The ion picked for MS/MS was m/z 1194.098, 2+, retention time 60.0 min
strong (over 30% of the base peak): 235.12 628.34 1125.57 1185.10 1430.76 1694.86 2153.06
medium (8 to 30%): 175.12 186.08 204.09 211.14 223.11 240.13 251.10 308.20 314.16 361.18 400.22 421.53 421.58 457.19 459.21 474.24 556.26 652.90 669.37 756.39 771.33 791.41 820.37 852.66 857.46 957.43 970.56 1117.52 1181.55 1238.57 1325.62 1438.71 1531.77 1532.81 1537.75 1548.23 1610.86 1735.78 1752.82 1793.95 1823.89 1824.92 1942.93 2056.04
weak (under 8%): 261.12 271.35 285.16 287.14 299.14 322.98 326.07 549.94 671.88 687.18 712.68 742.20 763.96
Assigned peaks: {"y1 +R": 175.12, "y6": 669.37, "y7 +S": 756.39, "y8 +T": 857.46, "y13": 1430.76, "y15 +YT": 1694.86, "y16 +V": 1793.95, "y17 +C(mmts)": 1942.93, "y18 +I": 2056.04, "y19 +P": 2153.06, "y20++ +P": 1125.57, "b2 +HP": 235.12, "b8": 957.43, "b3-H2O": 314.16, "prec-H2O++": 1185.10, "PI internal": 211.14, "PPI internal": 308.20, "PPIC(mmts) internal": 457.19, "PIC(mmts)V internal": 459.21, "PPIC(mmts)V internal": 556.26}
Peptide: HPPIC(mmts)VYTPSLYLTSPPTQAR [0.99]
Mods: methylthio (MMTS) blocking on C5; Chemical formula: C108H167N27O30S2; Theoretical neutral mass: 2386.1814 Da; Bonds covered: 11 of 20; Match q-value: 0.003; Protein match: Uncharacterized protein LOC113469268 (LOC113469268, A0A3Q0J7F0); Protein positions: 20-40; Species: Diaphorina citri

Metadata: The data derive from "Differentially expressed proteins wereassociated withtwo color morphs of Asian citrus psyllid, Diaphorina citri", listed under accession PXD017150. Biological source: Diaphorina citri. The proteins underwent trypsin digestion. The instrument was Q Exactive.